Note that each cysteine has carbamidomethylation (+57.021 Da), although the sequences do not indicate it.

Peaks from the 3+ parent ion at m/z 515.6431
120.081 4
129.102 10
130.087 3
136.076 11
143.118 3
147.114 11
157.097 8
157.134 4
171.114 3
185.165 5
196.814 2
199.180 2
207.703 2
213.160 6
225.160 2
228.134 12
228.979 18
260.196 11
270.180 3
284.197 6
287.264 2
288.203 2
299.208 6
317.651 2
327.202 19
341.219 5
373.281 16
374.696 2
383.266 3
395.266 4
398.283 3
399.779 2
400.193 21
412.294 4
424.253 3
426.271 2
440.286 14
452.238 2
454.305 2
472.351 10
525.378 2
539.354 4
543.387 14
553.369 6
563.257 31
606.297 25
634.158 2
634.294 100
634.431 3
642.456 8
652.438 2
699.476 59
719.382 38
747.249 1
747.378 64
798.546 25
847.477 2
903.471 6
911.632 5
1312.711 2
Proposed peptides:
#1 RAGDYAIVGVAVLLK, 99%
Mods: none | Theoretical neutral mass: 1543.9086 Da | Share of listed intensity explained: 84% | Backbone bonds with an ion: 11 of 14 | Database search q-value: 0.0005 | Order not shown by the fragments: R1-D4
Explained peaks: {"129.102": "y1-H2O", "130.087": "y1-NH3", "136.076": "imm(Y)", "143.118": "int(VA-CO)", "147.114": "y1", "157.097": "int(VG)", "171.114": "int(VA)", "185.165": "int(IV-CO)", "213.160": "int(IV)", "228.134": "int(GVA)", "260.196": "y2", "270.180": "int(IVG)", "284.197": "int(AIV)", "317.651": "b6++", "327.202": "int(VGVA)", "341.219": "int(AIVG)", "373.281": "y3", "383.266": "int(VAVL)", "399.779": "y8++", "400.193": "b4", "452.238": "b9++", "472.351": "y4", "543.387": "y5", "563.257": "b5", "606.297": "a6", "634.294": "b6", "642.456": "y6", "699.476": "y7", "719.382": "a7", "747.378": "b7", "798.546": "y8", "903.471": "b9", "911.632": "y9"}

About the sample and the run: Sample details: organism: Metallosphaera javensis and Candidatus Micrarchaeota ARM-1; material: whole cells; treatment: co-culture with symbiont ARM-1. Peptides were generated by digestion with trypsin. Instrument and fragmentation method: Orbitrap Exploris 480, HCD.